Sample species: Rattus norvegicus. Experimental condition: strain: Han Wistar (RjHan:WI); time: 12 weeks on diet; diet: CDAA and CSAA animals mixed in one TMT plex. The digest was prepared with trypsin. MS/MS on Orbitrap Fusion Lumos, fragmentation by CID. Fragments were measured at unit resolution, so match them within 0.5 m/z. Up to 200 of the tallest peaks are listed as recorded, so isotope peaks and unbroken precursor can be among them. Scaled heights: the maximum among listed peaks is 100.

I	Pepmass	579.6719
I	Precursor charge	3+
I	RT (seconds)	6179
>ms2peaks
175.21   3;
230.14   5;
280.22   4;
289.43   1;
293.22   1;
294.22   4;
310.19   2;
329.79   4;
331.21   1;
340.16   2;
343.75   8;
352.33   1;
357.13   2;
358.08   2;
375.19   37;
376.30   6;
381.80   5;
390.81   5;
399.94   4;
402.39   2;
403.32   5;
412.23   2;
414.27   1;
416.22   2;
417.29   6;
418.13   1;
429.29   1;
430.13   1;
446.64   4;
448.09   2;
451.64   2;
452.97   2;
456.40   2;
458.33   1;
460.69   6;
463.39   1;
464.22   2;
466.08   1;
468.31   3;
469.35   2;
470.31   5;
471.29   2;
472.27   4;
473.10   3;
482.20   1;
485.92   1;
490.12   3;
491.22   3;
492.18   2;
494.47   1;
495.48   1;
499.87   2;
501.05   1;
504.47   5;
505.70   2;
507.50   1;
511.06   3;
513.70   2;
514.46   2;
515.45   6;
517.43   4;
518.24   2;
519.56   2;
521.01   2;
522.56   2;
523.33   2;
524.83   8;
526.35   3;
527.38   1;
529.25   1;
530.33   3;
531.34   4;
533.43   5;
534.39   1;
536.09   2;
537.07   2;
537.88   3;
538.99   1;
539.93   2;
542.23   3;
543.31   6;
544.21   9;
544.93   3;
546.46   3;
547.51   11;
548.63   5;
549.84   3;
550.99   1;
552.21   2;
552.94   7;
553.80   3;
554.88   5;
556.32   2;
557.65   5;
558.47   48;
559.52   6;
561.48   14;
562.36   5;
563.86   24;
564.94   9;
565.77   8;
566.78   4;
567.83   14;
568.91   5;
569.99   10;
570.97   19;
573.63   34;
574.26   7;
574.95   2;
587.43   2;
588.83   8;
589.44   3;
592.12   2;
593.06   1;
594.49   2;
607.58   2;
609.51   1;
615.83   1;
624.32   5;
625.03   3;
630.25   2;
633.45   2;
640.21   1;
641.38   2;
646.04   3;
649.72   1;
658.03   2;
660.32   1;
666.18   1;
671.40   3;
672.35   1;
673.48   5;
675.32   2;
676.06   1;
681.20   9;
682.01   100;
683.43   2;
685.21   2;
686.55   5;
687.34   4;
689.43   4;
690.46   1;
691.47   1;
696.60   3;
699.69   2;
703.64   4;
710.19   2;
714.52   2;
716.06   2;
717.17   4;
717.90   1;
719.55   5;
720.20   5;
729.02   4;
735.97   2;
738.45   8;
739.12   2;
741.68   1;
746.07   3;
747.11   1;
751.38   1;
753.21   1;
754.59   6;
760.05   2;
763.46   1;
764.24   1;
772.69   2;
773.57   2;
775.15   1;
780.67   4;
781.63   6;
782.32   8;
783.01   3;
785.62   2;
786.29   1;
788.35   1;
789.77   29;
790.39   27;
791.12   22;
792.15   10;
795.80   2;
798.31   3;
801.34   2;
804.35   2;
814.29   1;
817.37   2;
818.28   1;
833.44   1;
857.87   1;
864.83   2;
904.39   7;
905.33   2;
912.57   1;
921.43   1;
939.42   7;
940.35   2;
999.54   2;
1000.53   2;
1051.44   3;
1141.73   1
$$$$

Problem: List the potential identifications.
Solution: [TMT6plex]-K[TMT6plex]VFSQQADLSR [0.99]

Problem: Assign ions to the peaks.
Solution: y1 = 175.21; b2(2+) = 343.75; y3 = 375.19; y3 isotope = 376.30; y5-NH3 = 544.21; y5 = 561.48; y5 isotope = 562.36; precursor-H2O(3+) = 573.63; b6(2+) = 588.83; b8(2+) = 682.01; b2 = 686.55; y6 = 689.43; y6 isotope = 690.46; y7 = 817.37; y7 isotope = 818.28; y8 = 904.39; y8 isotope = 905.33; y9 = 1051.44

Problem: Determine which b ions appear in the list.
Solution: b2, b6 and b8.

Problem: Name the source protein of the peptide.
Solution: Serine protease inhibitor 2.1 (P09005), residues 132 to 142; number of other genes with the same peptide: 1.

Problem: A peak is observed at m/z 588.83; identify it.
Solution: Ion b6(2+) is the peak at m/z 588.83: the first 6 residues (KVFSQQ), charge 2+.

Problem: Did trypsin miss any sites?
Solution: 1 left uncut: after K1.